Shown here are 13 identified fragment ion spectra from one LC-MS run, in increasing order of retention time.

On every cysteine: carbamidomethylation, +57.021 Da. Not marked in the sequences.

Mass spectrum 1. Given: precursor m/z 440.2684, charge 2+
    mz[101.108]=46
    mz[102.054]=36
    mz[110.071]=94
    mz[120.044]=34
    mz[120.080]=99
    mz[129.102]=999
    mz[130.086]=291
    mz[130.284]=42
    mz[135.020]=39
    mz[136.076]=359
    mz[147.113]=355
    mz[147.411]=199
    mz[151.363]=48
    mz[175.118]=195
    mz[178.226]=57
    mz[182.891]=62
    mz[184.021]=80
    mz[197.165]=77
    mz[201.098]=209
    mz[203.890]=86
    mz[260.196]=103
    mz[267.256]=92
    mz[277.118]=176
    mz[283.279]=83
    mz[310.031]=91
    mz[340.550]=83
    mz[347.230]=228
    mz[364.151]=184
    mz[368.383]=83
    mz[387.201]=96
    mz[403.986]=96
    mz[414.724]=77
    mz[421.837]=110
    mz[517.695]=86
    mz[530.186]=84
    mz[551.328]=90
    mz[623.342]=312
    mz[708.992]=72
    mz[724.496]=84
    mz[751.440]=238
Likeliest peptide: KKFESLK, probability 0.99
Fragment assignments: [(101.108, "a1+"), (102.054, "imm. E"), (120.080, "imm. F"), (129.102, "y1-H2O+"), (130.086, "y1-NH3+"), (147.113, "y1+"), (260.196, "y2+"), (347.230, "y3+"), (364.151, "FES internal"), (623.342, "y5+"), (751.440, "y6+")]

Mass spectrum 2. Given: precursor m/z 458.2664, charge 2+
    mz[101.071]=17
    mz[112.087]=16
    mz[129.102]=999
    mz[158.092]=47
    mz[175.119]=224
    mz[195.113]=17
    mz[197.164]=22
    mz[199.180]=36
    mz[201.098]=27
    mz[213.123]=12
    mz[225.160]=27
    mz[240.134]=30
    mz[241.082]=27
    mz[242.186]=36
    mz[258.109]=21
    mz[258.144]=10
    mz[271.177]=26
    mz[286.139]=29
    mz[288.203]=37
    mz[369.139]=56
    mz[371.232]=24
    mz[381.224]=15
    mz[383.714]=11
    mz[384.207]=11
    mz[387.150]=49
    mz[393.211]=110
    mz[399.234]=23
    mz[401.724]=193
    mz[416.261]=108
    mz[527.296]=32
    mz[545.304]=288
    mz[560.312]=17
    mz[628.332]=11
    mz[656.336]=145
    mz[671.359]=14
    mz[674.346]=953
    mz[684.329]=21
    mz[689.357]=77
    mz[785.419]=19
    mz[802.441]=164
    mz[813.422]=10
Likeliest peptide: LKEEQLR, probability 0.99
Fragment assignments: [(101.071, "imm. Q"), (112.087, "imm. R-NH3"), (158.092, "y1-NH3+"), (175.119, "y1+"), (225.160, "b2-NH3+"), (240.134, "KE-H2O internal"), (242.186, "b2+"), (258.109, "EQ internal"), (258.144, "KE internal"), (271.177, "y2-NH3+"), (288.203, "y2+"), (369.139, "EEQ-H2O internal"), (371.232, "b3+"), (387.150, "EEQ internal"), (393.211, "y6-NH3++"), (399.234, "y3-NH3+"), (401.724, "y6++"), (416.261, "y3+"), (527.296, "y4-H2O+"), (545.304, "y4+"), (628.332, "b5+"), (656.336, "y5-H2O+"), (674.346, "y5+"), (785.419, "y6-NH3+"), (802.441, "y6+")]

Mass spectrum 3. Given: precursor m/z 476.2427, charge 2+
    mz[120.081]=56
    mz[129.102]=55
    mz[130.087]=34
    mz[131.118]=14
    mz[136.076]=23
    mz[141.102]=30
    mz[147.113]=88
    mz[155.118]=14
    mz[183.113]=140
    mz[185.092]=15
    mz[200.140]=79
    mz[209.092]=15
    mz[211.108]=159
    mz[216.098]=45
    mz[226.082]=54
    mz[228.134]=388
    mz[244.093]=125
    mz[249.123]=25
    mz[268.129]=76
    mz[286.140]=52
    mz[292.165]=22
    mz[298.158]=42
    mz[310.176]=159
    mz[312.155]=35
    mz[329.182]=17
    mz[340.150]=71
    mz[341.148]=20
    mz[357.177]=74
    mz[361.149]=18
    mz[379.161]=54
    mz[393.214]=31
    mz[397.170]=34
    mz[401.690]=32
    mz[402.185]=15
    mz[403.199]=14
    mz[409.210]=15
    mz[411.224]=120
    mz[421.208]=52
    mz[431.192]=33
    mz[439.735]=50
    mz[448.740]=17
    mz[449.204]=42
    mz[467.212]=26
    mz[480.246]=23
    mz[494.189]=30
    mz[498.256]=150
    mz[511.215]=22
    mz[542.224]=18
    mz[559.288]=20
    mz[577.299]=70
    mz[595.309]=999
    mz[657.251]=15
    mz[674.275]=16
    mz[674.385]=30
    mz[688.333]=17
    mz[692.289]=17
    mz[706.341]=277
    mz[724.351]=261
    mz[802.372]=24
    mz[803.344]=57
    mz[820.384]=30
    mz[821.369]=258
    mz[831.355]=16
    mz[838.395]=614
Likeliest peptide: INEPSTYK, probability 0.99
Fragment assignments: [(129.102, "y1-H2O+"), (130.087, "y1-NH3+"), (136.076, "imm. Y"), (147.113, "y1+"), (185.092, "PS internal"), (200.140, "a2+"), (211.108, "b2-NH3+"), (216.098, "NE-CO internal"), (226.082, "NE-H2O internal"), (228.134, "b2+"), (244.093, "NE internal"), (268.129, "PST-H2O internal"), (286.140, "PST internal"), (292.165, "y2-H2O+"), (298.158, "y5++"), (310.176, "y2+"), (329.182, "a3+"), (340.150, "b3-NH3+"), (341.148, "NEP internal"), (357.177, "b3+"), (393.214, "y3-H2O+"), (411.224, "y3+"), (449.204, "PSTY internal"), (480.246, "y4-H2O+"), (498.256, "y4+"), (577.299, "y5-H2O+"), (595.309, "y5+"), (706.341, "y6-H2O+"), (724.351, "y6+"), (820.384, "y7-H2O+"), (821.369, "y7-NH3+"), (838.395, "y7+")]

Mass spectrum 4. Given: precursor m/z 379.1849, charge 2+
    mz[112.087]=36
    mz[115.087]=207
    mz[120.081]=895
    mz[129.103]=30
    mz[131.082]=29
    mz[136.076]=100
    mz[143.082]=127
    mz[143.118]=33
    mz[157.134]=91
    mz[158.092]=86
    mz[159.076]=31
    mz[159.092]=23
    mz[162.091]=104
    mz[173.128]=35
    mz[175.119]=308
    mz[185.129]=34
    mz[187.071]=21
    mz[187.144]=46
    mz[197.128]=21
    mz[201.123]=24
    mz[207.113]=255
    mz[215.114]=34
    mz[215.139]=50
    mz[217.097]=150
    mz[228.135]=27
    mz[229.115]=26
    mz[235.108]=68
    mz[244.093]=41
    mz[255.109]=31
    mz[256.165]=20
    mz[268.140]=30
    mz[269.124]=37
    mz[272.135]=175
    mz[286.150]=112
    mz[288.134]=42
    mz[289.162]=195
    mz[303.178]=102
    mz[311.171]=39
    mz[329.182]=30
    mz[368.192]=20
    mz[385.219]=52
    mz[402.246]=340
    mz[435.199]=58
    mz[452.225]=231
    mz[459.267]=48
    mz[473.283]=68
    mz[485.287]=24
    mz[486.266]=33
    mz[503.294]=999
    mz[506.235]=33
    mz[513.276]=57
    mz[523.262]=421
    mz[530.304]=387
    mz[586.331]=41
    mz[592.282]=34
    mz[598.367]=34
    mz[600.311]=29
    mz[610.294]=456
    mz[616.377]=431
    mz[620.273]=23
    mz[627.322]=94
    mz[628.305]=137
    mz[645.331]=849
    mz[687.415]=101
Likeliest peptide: FSAYGGR, probability 0.99
Fragment assignments: [(112.087, "imm. R-NH3"), (120.081, "imm. F"), (131.082, "SA-CO internal"), (136.076, "imm. Y"), (158.092, "y1-NH3+"), (159.076, "SA internal"), (175.119, "y1+"), (207.113, "a2+"), (215.114, "y2-NH3+"), (217.097, "b2-H2O+"), (235.108, "b2+"), (272.135, "y3-NH3+"), (288.134, "b3-H2O+"), (289.162, "y3+"), (435.199, "y4-NH3+"), (452.225, "y4+"), (506.235, "y5-NH3+"), (523.262, "y5+"), (592.282, "y6-H2O+"), (610.294, "y6+")]
Probable co-eluting peptide: AAITVQR [z=2] - b2+ 143.082, b3+ 256.165, y2+ 303.178, y3+ 402.246, y4+ 503.294, y5+ 616.377, y6+ 687.415

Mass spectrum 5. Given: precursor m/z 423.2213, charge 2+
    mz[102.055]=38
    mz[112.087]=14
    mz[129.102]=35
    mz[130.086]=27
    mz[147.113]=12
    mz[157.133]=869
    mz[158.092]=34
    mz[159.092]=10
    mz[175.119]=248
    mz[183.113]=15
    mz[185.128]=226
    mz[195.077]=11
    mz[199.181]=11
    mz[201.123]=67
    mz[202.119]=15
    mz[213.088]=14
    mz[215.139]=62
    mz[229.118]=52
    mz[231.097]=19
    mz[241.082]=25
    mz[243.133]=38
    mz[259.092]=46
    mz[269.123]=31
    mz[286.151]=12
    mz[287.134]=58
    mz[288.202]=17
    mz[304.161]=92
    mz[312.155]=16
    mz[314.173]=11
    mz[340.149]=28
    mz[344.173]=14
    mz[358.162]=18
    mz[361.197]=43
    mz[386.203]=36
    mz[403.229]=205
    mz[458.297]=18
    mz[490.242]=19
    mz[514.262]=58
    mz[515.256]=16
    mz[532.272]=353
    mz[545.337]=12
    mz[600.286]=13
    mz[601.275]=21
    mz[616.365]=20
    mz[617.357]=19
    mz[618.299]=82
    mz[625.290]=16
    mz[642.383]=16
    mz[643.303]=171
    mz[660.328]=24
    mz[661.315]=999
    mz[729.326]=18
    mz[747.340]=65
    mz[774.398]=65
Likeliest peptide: ALEEVER, probability 0.99
Fragment assignments: [(102.055, "imm. E"), (112.087, "imm. R-NH3"), (157.133, "a2+"), (158.092, "y1-NH3+"), (175.119, "y1+"), (185.128, "b2+"), (201.123, "EV-CO internal"), (215.139, "LE-CO internal"), (229.118, "EV internal"), (231.097, "EE-CO internal"), (241.082, "EE-H2O internal"), (243.133, "LE internal"), (259.092, "EE internal"), (286.151, "y2-H2O+"), (287.134, "y2-NH3+"), (304.161, "y2+"), (314.173, "b3+"), (340.149, "EEV-H2O internal"), (358.162, "EEV internal"), (386.203, "y3-NH3+"), (403.229, "y3+"), (514.262, "y4-H2O+"), (532.272, "y4+"), (643.303, "y5-H2O+"), (661.315, "y5+"), (774.398, "y6+")]

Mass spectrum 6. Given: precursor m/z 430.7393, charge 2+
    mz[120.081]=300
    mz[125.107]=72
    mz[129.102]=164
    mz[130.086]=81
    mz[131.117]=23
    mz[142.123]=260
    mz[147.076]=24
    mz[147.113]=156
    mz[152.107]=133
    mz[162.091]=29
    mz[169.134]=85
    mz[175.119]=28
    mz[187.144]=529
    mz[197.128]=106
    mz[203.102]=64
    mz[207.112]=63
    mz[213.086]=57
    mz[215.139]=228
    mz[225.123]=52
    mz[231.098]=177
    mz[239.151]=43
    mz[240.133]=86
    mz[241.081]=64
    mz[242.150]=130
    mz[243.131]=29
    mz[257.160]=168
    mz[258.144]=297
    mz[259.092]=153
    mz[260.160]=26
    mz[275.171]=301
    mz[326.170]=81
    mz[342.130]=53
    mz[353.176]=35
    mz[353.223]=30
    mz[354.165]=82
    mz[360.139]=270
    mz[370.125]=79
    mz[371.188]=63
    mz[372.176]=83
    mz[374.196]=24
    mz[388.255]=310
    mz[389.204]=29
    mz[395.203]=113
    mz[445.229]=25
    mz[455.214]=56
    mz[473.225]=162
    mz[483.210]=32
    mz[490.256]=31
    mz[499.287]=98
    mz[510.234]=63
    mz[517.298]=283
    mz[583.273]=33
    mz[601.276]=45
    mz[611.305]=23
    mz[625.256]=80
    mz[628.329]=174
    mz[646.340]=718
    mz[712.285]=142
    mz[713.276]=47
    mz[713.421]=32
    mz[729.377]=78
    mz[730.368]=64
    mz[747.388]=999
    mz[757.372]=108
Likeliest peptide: LTEELQK, probability 0.99
Fragment assignments: [(129.102, "y1-H2O+"), (130.086, "y1-NH3+"), (147.113, "y1+"), (187.144, "a2+"), (197.128, "b2-H2O+"), (203.102, "TE-CO internal"), (213.086, "TE-H2O internal"), (215.139, "b2+"), (231.098, "TE internal"), (241.081, "EE-H2O internal"), (242.150, "LQ internal"), (257.160, "y2-H2O+"), (258.144, "y2-NH3+"), (259.092, "EE internal"), (275.171, "y2+"), (326.170, "b3-H2O+"), (342.130, "TEE-H2O internal"), (354.165, "EEL-H2O internal"), (360.139, "TEE internal"), (372.176, "EEL internal"), (374.196, "y6++"), (388.255, "y3+"), (445.229, "a4+"), (455.214, "b4-H2O+"), (473.225, "b4+"), (499.287, "y4-H2O+"), (517.298, "y4+"), (628.329, "y5-H2O+"), (646.340, "y5+"), (729.377, "y6-H2O+"), (730.368, "y6-NH3+"), (747.388, "y6+")]
Probable co-eluting peptide: FSDDGYR [z=2] - y1+ 175.119, y3+ 395.203, y4+ 510.234, y5+ 625.256, y6+ 712.285

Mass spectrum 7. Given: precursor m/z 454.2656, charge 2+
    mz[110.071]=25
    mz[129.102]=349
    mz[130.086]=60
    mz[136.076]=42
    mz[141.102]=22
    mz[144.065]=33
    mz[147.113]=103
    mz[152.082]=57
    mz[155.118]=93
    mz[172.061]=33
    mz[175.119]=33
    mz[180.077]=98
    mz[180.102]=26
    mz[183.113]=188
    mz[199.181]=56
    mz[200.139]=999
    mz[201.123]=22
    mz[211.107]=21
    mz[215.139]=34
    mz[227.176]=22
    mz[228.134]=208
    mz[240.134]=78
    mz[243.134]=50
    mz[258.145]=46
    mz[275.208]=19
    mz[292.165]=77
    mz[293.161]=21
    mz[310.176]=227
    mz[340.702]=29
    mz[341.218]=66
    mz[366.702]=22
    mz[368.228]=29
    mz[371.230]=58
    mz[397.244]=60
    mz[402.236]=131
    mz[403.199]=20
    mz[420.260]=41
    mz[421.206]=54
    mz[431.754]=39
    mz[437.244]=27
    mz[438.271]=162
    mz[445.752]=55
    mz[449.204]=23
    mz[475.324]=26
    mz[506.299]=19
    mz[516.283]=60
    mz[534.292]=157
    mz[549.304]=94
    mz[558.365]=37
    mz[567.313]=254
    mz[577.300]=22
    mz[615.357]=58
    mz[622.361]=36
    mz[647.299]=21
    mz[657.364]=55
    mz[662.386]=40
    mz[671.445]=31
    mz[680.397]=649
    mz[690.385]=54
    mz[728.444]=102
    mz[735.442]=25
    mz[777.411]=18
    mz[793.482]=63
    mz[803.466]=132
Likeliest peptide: NLLEKYK, probability 0.99
Fragment assignments: [(129.102, "y1-H2O+"), (130.086, "y1-NH3+"), (136.076, "imm. Y"), (147.113, "y1+"), (199.181, "LL-CO internal"), (200.139, "a2+"), (211.107, "b2-NH3+"), (215.139, "LE-CO internal"), (227.176, "LL internal"), (228.134, "b2+"), (240.134, "EK-H2O internal"), (243.134, "LE internal"), (258.145, "EK internal"), (292.165, "y2-H2O+"), (310.176, "y2+"), (340.702, "y5++"), (341.218, "b3+"), (371.230, "LEK internal"), (397.244, "y6++"), (403.199, "EKY-H2O internal"), (420.260, "y3-H2O+"), (421.206, "EKY internal"), (438.271, "y3+"), (445.752, "precursor-NH3++"), (534.292, "LEKY internal"), (549.304, "y4-H2O+"), (567.313, "y4+"), (662.386, "y5-H2O+"), (680.397, "y5+"), (793.482, "y6+")]

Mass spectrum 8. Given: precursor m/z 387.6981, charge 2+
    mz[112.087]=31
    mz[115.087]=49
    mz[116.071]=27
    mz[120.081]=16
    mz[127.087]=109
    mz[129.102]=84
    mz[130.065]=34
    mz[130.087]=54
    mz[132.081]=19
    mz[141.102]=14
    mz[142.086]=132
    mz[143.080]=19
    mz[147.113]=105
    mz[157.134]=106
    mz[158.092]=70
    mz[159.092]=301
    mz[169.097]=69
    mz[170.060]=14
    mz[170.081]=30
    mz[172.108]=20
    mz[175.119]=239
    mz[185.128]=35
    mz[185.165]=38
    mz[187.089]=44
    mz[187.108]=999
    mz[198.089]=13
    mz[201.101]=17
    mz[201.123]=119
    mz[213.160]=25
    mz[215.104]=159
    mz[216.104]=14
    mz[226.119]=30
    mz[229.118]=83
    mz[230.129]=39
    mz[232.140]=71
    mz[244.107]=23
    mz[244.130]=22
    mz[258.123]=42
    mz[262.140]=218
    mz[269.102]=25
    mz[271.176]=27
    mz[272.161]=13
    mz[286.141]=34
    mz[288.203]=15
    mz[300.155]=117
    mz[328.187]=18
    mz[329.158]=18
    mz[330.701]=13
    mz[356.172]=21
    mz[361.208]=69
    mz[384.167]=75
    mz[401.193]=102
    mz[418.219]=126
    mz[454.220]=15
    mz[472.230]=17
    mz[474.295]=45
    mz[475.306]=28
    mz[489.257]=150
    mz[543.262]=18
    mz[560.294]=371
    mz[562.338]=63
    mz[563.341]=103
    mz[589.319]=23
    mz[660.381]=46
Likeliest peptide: DVAAWGR, probability 0.95
Fragment assignments: [(112.087, "imm. R-NH3"), (115.087, "AA-CO internal"), (143.080, "AA internal"), (158.092, "y1-NH3+"), (159.092, "imm. W"), (175.119, "y1+"), (187.108, "a2+"), (215.104, "b2+"), (216.104, "b2+ isotope"), (230.129, "AW-CO internal"), (232.140, "y2+"), (244.107, "WG internal"), (258.123, "AW internal"), (286.141, "b3+"), (401.193, "y3-NH3+"), (418.219, "y3+"), (472.230, "y4-NH3+"), (489.257, "y4+"), (543.262, "b5+"), (560.294, "y5+")]

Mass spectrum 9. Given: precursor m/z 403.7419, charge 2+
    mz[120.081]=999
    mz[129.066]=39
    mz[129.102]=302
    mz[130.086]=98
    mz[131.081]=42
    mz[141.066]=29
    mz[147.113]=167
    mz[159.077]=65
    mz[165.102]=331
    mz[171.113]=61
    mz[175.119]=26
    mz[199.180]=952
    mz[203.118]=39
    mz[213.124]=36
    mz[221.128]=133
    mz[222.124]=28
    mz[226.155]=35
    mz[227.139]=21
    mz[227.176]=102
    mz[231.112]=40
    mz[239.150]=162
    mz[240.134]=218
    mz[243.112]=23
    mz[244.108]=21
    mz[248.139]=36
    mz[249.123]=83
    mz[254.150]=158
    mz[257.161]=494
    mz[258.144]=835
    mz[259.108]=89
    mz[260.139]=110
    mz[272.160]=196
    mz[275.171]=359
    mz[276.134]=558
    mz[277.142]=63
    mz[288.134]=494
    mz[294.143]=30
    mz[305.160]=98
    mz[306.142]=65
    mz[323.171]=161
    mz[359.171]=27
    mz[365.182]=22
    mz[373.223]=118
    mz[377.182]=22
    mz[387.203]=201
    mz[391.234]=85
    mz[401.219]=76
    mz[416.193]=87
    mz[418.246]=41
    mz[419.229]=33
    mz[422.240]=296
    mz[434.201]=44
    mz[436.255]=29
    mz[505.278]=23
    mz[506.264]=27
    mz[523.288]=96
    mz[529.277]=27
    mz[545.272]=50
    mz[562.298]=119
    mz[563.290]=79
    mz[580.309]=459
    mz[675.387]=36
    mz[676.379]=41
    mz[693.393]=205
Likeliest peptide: ILGTFQK, probability 0.99
Fragment assignments: [(120.081, "imm. F"), (129.102, "y1-H2O+"), (130.086, "y1-NH3+"), (131.081, "GT-CO internal"), (141.066, "GT-H2O internal"), (147.113, "y1+"), (159.077, "GT internal"), (171.113, "LG internal"), (199.180, "a2+"), (221.128, "TF-CO internal"), (227.176, "b2+"), (231.112, "TF-H2O internal"), (248.139, "FQ-CO internal"), (249.123, "TF internal"), (254.150, "LGT-H2O internal"), (257.161, "y2-H2O+"), (258.144, "y2-NH3+"), (272.160, "LGT internal"), (275.171, "y2+"), (276.134, "FQ internal"), (288.134, "GTF-H2O internal"), (306.142, "GTF internal"), (359.171, "TFQ-H2O internal"), (377.182, "TFQ internal"), (419.229, "LGTF internal"), (422.240, "y3+"), (434.201, "GTFQ internal"), (505.278, "y4-H2O+"), (506.264, "y4-NH3+"), (523.288, "y4+"), (562.298, "y5-H2O+"), (580.309, "y5+"), (675.387, "y6-H2O+"), (693.393, "y6+")]

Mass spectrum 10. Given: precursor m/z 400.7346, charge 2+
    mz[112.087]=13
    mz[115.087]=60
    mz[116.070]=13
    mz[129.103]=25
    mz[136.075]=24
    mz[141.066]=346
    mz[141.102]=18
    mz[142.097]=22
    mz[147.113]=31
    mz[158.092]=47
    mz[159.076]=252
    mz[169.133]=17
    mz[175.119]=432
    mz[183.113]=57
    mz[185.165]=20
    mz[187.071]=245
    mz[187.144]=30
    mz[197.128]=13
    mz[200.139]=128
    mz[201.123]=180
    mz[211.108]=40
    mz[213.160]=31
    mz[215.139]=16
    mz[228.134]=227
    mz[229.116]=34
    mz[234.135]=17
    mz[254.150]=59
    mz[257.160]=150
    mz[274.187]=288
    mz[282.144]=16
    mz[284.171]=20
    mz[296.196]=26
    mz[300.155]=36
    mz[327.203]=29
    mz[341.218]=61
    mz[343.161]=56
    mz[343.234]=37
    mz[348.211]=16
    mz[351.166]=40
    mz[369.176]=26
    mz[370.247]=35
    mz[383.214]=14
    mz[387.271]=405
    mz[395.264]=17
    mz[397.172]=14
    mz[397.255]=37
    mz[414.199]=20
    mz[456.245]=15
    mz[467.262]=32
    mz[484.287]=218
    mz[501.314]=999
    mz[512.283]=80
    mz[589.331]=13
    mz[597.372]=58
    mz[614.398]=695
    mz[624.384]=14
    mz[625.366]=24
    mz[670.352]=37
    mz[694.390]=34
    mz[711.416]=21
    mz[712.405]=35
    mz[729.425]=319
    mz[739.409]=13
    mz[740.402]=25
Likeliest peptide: ADLNIVR, probability 0.99
Fragment assignments: [(112.087, "imm. R-NH3"), (158.092, "y1-NH3+"), (159.076, "a2+"), (175.119, "y1+"), (185.165, "IV-CO internal"), (187.071, "b2+"), (200.139, "LN-CO internal"), (201.123, "DL-CO internal"), (213.160, "IV internal"), (228.134, "LN internal"), (229.116, "DL internal"), (257.160, "y2-NH3+"), (274.187, "y2+"), (282.144, "b3-H2O+"), (300.155, "b3+"), (327.203, "NIV internal"), (341.218, "LNI internal"), (343.161, "DLN internal"), (370.247, "y3-NH3+"), (387.271, "y3+"), (397.172, "b4-NH3+"), (414.199, "b4+"), (456.245, "DLNI internal"), (484.287, "y4-NH3+"), (501.314, "y4+"), (597.372, "y5-NH3+"), (614.398, "y5+"), (711.416, "y6-H2O+"), (712.405, "y6-NH3+"), (729.425, "y6+")]

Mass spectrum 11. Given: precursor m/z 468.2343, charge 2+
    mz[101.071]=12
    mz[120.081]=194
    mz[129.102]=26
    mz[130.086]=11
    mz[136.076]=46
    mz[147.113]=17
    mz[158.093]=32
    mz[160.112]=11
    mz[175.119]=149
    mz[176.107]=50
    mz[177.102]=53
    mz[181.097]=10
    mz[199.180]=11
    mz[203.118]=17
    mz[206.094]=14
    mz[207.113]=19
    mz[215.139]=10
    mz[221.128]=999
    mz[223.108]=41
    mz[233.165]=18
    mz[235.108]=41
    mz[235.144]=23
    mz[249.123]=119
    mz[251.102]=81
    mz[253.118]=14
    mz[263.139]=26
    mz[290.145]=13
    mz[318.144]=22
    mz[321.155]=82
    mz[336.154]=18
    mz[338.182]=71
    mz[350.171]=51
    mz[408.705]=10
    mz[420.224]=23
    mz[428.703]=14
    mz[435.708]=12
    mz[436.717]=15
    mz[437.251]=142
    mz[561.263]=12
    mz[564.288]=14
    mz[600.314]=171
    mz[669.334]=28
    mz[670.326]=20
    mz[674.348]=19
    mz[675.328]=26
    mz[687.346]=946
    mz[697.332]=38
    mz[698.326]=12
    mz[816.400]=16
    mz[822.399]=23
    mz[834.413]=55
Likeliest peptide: TFSYVYR, probability 0.99
Fragment assignments: [(120.081, "imm. F"), (136.076, "imm. Y"), (158.093, "y1-NH3+"), (175.119, "y1+"), (207.113, "FS-CO internal"), (221.128, "a2+"), (223.108, "SY-CO internal"), (235.108, "FS internal"), (235.144, "YV-CO internal"), (249.123, "b2+"), (251.102, "SY internal"), (263.139, "YV internal"), (318.144, "b3-H2O+"), (321.155, "y2-NH3+"), (336.154, "b3+"), (338.182, "y2+"), (350.171, "SYV internal"), (408.705, "y6-H2O++"), (420.224, "y3-NH3+"), (437.251, "y3+"), (600.314, "y4+"), (669.334, "y5-H2O+"), (687.346, "y5+"), (816.400, "y6-H2O+"), (834.413, "y6+")]

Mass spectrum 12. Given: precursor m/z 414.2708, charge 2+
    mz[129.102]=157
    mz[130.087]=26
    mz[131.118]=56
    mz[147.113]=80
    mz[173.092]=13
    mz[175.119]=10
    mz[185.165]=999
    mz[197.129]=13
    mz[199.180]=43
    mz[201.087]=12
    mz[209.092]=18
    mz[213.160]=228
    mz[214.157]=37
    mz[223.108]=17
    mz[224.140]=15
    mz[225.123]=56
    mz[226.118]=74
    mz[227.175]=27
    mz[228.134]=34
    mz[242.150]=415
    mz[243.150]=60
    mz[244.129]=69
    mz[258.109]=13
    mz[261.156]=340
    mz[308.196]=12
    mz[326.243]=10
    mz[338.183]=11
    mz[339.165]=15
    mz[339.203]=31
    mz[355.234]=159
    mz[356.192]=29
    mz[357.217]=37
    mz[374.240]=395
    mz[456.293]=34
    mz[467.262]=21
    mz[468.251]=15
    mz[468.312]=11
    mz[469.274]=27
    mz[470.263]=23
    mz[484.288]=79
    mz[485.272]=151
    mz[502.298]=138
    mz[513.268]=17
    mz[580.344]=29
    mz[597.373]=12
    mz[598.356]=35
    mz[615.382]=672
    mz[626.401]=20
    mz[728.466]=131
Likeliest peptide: VILQLNK, probability 0.99
Fragment assignments: [(129.102, "y1-H2O+"), (130.087, "y1-NH3+"), (147.113, "y1+"), (185.165, "a2+"), (199.180, "IL-CO internal"), (213.160, "b2+"), (214.157, "LQ-CO internal"), (227.175, "IL internal"), (228.134, "LN internal"), (242.150, "LQ internal"), (244.129, "y2-NH3+"), (261.156, "y2+"), (308.196, "y5++"), (326.243, "b3+"), (355.234, "ILQ internal"), (356.192, "QLN internal"), (357.217, "y3-NH3+"), (374.240, "y3+"), (469.274, "LQLN internal"), (484.288, "y4-H2O+"), (485.272, "y4-NH3+"), (502.298, "y4+"), (598.356, "y5-NH3+"), (615.382, "y5+"), (728.466, "y6+")]

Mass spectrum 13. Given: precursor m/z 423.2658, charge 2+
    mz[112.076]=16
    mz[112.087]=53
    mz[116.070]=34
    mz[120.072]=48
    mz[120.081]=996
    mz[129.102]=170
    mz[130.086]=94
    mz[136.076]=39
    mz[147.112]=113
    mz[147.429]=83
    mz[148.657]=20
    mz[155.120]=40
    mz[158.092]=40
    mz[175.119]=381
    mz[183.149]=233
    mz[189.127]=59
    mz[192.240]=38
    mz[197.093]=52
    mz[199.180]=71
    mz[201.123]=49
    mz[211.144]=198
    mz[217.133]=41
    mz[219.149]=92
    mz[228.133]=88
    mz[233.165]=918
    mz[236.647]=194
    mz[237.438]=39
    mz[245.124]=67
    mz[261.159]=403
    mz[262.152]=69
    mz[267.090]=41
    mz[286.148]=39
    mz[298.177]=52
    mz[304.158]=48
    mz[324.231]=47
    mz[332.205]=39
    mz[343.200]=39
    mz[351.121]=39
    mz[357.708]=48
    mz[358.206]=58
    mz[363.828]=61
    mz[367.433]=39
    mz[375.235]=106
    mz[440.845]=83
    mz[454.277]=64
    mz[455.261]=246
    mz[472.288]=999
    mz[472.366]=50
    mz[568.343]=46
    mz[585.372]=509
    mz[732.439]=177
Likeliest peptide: LFLPLSR, probability 0.99
Fragment assignments: [(112.087, "imm. R-NH3"), (120.081, "imm. F"), (158.092, "y1-NH3+"), (175.119, "y1+"), (183.149, "LP-CO internal"), (201.123, "LS internal"), (211.144, "LP internal"), (228.133, "y4-NH3++"), (233.165, "a2+"), (236.647, "y4++"), (245.124, "y2-NH3+"), (261.159, "b2+"), (262.152, "y2+"), (298.177, "PLS internal"), (324.231, "LPL internal"), (358.206, "y3-NH3+"), (375.235, "y3+"), (454.277, "y4-H2O+"), (455.261, "y4-NH3+"), (472.288, "y4+"), (568.343, "y5-NH3+"), (585.372, "y5+"), (732.439, "y6+")]

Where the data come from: The sample: run type: standard. Acquired with HCD fragmentation. Material: synthetic peptides.